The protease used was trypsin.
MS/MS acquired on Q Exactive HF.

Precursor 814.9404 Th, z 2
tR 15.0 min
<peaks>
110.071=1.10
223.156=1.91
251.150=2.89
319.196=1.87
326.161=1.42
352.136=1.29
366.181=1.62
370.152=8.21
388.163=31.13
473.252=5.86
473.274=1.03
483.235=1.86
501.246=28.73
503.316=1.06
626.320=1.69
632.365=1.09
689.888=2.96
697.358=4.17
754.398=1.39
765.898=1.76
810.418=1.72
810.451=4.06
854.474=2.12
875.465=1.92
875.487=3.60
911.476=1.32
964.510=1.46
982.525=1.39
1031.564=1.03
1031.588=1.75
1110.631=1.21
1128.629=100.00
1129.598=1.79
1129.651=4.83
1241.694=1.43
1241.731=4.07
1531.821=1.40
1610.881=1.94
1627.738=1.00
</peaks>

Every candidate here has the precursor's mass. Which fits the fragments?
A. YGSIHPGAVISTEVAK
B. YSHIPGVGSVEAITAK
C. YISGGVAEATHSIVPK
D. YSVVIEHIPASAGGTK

Answer: B
b and y ions matched in the spectrum: 0 for A, 11 for B, 0 for C and 1 for D.

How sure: 0.99
Explained peaks: imm(H) (110.071); int HI-CO (223.156); int HI (251.150); y3 (319.196); b3-H2O (370.152); b3 (388.163); a4 (473.252); b4-H2O (483.235); b4 (501.246); y5 (503.316); y6 (632.365); y14++ (689.888); b14-H2O++ (697.358); b7 (754.398); y9 (875.487); y11 (1031.564); y12-H2O (1110.631); y12 (1128.629); y13 (1241.694)